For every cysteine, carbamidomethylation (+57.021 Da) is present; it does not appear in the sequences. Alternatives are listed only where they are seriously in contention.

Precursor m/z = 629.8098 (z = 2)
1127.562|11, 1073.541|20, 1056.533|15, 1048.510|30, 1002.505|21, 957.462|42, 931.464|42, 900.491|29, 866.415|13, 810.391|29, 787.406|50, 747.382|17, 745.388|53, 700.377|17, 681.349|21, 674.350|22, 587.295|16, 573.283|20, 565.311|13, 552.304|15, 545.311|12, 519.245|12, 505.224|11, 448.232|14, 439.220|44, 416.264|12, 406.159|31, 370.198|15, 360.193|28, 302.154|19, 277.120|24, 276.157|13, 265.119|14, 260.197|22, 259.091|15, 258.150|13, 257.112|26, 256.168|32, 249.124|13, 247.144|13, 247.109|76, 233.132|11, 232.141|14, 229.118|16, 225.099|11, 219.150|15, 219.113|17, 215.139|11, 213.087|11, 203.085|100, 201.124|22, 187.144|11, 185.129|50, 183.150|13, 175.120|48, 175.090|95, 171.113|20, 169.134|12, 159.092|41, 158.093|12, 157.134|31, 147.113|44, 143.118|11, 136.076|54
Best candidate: MAVFEEIYEK
Confidence in the match: fairly confident, 90%
Alternative assignments: n/a
PTMs: none | Explained intensity: 34% | Cleavages seen: 9 of 9 | Neutral mass: 1257.605 Da
Ions assigned: b(2) at 203.085; a(2) at 175.090; imm. Y at 136.076; y(1) at 147.113; y(3) at 439.220; y(7) at 957.462; int FEE at 406.159; y(6) at 810.391; y(5) at 681.349; b(3) at 302.154; y(4) at 552.304; y(8) at 1056.533; y(2) at 276.157; int FEEI at 519.245; y(9) at 1127.562
Probable second peptide in the scan: LAAAWAEEALGR [z=2] - y(1) at 175.120; b(2) at 185.129; y(2) at 232.141; b(3) at 256.168; y(4) at 416.264; y(6) at 674.350; y(7) at 745.388; y(8) at 931.464; y(9) at 1002.505; y(10) at 1073.541

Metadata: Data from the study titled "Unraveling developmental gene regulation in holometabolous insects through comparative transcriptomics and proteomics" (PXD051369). The origin of the sample is Bombyx mori. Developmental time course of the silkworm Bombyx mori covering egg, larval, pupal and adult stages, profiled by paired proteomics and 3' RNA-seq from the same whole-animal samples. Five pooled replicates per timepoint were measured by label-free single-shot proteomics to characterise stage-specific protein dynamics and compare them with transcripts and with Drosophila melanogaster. Sample conditions: material: whole animal; time: pupa, day 3 post-pupation; stage: pupa. Proteolytic enzyme: trypsin. Note that the data were acquired on Orbitrap Exploris 480 with HCD fragmentation.